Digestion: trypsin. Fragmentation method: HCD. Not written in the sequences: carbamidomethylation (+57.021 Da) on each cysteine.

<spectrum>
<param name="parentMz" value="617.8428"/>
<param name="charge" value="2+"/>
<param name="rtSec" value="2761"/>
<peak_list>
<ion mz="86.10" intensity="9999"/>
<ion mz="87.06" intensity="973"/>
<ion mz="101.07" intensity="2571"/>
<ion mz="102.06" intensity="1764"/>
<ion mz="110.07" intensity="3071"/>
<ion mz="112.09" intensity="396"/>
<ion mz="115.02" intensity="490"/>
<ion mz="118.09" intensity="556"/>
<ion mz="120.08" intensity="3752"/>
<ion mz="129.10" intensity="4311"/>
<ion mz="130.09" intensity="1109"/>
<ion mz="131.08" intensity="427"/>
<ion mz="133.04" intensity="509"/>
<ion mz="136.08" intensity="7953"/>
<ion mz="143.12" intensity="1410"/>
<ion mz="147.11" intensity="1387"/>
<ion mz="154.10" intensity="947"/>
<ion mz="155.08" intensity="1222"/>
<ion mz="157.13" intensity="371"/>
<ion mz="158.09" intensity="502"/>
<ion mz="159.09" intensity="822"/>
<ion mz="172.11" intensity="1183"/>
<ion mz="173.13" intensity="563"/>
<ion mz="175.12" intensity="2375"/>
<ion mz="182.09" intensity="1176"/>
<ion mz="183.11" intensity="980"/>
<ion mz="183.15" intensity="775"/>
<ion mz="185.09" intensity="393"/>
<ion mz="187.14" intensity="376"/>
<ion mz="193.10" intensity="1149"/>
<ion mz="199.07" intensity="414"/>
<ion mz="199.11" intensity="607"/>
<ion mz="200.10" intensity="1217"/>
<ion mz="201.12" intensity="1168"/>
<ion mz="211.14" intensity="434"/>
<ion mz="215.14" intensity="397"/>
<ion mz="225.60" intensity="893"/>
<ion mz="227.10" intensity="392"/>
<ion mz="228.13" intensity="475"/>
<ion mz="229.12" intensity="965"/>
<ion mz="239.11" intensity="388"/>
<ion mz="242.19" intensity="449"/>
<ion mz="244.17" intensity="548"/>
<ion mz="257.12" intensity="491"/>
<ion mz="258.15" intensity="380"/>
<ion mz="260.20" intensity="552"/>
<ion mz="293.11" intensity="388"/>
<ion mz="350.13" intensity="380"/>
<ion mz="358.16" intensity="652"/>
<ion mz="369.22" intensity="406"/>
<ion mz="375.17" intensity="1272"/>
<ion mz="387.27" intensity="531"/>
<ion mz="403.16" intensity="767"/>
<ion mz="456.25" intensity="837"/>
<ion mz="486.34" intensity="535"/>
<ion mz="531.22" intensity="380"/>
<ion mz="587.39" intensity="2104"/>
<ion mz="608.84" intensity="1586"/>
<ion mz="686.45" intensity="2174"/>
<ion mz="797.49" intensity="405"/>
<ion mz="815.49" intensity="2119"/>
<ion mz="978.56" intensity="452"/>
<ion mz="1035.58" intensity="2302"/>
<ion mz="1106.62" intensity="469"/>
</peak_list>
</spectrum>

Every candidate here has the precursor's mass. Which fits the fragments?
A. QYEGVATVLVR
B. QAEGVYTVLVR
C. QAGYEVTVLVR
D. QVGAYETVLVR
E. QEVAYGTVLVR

QAGYEVTVLVR, option C.

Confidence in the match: 0.99
Ion assignments:
- immonium L/I, 86.10
- immonium Y, 136.08
- a1, 101.07
- y1, 175.12
- y9, 1035.58
- y6, 686.45
- y7, 815.49
- y5, 587.39
- immonium E, 102.06
- parent-H2O²⁺, 608.84
- b2, 200.10
- a2, 172.11
- b2-H2O, 182.09
- int VT, 201.12
- int VT-H2O, 183.11
- int EV, 229.12
- b4-NH3, 403.16
- int VT-CO, 173.13
- y4, 486.34
- y3, 387.27
- y1-NH3, 158.09
- b3, 257.12
- y10, 1106.62
- y8, 978.56
- y7-H2O, 797.49
- immonium R-NH3, 112.09
- b3-H2O, 239.11
- int YE, 293.11
- int GYE, 350.13
- b5-H2O, 531.22